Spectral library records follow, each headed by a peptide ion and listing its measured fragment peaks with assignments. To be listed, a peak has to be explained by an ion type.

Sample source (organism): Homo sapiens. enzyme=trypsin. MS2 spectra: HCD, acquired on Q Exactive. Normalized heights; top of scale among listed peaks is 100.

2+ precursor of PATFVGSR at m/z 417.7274
120.081 / 31 (imm(F)), 141.103 / 87 (a(2)), 158.093 / 11 (y(1)-NH3), 169.098 / 82 (b(2)), 175.120 / 21 (y(1))
270.145 / 10 (b(3)), 319.172 / 28 (y(3)), 408.725 / 18 (precursor-H2O++), 565.314 / 40 (y(5)), 648.349 / 9 (y(6)-H2O)
666.357 / 100 (y(6)), 719.378 / 22 (y(7)-H2O), 737.396 / 79 (y(7))
Reliability: 99%

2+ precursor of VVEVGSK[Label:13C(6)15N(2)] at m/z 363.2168
137.117 / 15 (y(1)-H2O), 155.127 / 13 (y(1)), 171.150 / 100 (a(2)), 199.145 / 22 (b(2)), 229.119 / 13 (internal VE)
242.159 / 14 (y(2)), 299.180 / 50 (y(3)), 398.250 / 30 (y(4)), 509.282 / 37 (y(5)-H2O), 527.291 / 68 (y(5))
626.364 / 55 (y(6))
Reliability: 99%

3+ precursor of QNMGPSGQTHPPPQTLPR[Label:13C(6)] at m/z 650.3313
101.072 / 24 (a(1)), 104.053 / 22 (imm(M)), 110.072 / 31 (imm(H)), 157.098 / 6 (internal PS-CO), 185.093 / 10 (internal PS)
225.099 / 14 (b(2)-H2O), 226.083 / 16 (b(2)-NH3), 243.110 / 22 (b(2)), 278.192 / 6 (y(2)), 356.141 / 7 (b(3)-H2O)
357.123 / 11 (b(3)-NH3), 407.749 / 23 (y(7)++), 456.275 / 33 (y(8)++), 644.328 / 24 (precursor-H2O+++), 665.296 / 13 (b(13)++)
667.867 / 7 (y(12)++), 668.367 / 7 (y(12)++ iso1), 711.380 / 10 (y(13)++), 717.435 / 17 (y(6)), 759.911 / 22 (y(14)++)
788.421 / 35 (y(15)++), 814.488 / 29 (y(7)), 853.935 / 13 (y(16)++), 910.957 / 5 (y(17)++), 911.545 / 100 (y(8))
1020.435 / 6 (b(10)-H2O), 1048.596 / 7 (y(9))
Reliability: 99%

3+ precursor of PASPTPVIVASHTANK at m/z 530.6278
110.072 / 24 (imm(H)), 129.103 / 16 (y(1)-H2O), 141.102 / 75 (a(2)), 157.097 / 22 (internal SP-CO), 169.098 / 100 (b(2))
169.134 / 33 (internal PV-CO), 171.114 / 16 (internal VA), 185.093 / 21 (internal SP), 197.129 / 38 (internal PV), 256.129 / 49 (b(3))
261.156 / 22 (y(2)), 310.213 / 20 (internal PVI), 332.191 / 17 (y(3)), 364.688 / 19 (y(7)++), 395.229 / 19 (internal PTPV)
433.240 / 26 (y(4)), 436.220 / 49 (b(5)-H2O), 454.233 / 59 (b(5)), 568.821 / 52 (y(11)++), 570.310 / 41 (y(5))
632.341 / 17 (b(7)-H2O), 650.351 / 66 (b(7)), 657.330 / 39 (y(6)), 711.384 / 15 (y(14)++), 728.363 / 71 (y(7))
763.431 / 28 (b(8)), 827.437 / 80 (y(8)), 940.514 / 53 (y(9)), 1136.625 / 28 (y(11))
Reliability: 99%